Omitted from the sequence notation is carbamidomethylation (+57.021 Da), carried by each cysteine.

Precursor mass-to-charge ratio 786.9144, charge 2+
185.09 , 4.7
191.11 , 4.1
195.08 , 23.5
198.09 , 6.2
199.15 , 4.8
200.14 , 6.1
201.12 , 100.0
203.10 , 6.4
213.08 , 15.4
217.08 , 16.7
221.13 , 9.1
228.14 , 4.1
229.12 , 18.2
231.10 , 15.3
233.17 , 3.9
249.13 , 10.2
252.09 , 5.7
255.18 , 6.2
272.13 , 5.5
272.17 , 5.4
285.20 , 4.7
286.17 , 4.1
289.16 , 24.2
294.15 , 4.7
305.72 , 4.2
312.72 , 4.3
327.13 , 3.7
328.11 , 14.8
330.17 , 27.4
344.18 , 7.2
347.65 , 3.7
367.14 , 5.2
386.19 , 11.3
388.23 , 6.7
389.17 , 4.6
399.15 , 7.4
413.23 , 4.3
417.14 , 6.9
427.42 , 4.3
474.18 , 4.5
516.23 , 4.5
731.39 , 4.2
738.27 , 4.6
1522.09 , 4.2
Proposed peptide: TVETDAGVALDLVNR 0.30 or another sequence or form 0.70
Annotated peaks:
  201.12 b2
  272.13 y2-NH3
  289.16 y2
  330.17 b3
  388.23 y3

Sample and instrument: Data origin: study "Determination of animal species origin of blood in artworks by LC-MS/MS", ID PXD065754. Sample details: extract: tryptic peptide digest. Cleavage enzyme: trypsin. Spectra from timsTOF HT.